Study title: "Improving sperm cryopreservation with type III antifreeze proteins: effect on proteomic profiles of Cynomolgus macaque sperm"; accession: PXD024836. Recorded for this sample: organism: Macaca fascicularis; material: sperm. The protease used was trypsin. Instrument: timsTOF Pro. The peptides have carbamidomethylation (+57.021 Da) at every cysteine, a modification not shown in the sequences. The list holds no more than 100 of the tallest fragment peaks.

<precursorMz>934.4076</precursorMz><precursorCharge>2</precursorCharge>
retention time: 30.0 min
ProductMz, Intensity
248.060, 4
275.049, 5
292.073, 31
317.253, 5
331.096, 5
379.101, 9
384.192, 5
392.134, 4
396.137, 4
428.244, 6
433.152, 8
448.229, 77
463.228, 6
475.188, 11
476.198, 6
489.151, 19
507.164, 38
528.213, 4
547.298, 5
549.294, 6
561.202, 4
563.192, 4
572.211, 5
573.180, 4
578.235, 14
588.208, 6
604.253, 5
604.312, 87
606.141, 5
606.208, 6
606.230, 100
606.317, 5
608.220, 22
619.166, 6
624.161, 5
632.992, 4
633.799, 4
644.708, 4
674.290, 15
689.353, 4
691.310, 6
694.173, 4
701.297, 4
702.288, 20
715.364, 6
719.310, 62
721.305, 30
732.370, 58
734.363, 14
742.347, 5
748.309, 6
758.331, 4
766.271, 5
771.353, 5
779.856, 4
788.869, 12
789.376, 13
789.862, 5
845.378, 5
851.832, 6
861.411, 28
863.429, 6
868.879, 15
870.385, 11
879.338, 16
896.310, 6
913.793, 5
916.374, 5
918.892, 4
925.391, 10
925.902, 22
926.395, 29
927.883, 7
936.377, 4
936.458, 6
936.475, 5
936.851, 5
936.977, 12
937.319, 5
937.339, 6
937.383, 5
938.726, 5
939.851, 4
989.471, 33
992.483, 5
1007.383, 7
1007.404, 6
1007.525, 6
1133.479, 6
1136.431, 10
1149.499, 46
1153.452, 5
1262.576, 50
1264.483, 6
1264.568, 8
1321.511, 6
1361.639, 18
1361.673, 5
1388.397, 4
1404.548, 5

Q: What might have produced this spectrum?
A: MCSQVLCQEQGVCIR - confident, 99%

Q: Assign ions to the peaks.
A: 292.073 -> b2, 379.101 -> b3, 428.244 -> SQVL internal, 448.229 -> y3, 475.188 -> CSQV internal, 489.151 -> b4-H2O, 507.164 -> b4, 547.298 -> y4, 578.235 -> a5, 588.208 -> b5-H2O, 604.312 -> y5, 606.230 -> b5, 701.297 -> b6-H2O, 702.288 -> b6-NH3, 719.310 -> b6, 732.370 -> y6, 779.856 -> y13-H2O++, 788.869 -> y13++, 789.376 -> y13++ 13C, 861.411 -> y7, 868.879 -> y14++, 879.338 -> b7, 925.391 -> p-H2O++, 925.902 -> p-NH3++, 989.471 -> y8, 1007.404 -> b8, 1136.431 -> b9, 1149.499 -> y9, 1262.576 -> y10, 1264.483 -> b10, 1321.511 -> b11, 1361.639 -> y11

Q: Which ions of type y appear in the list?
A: y3, y4, y5, y6, y7, y8, y9, y10, y11, y13 and y14.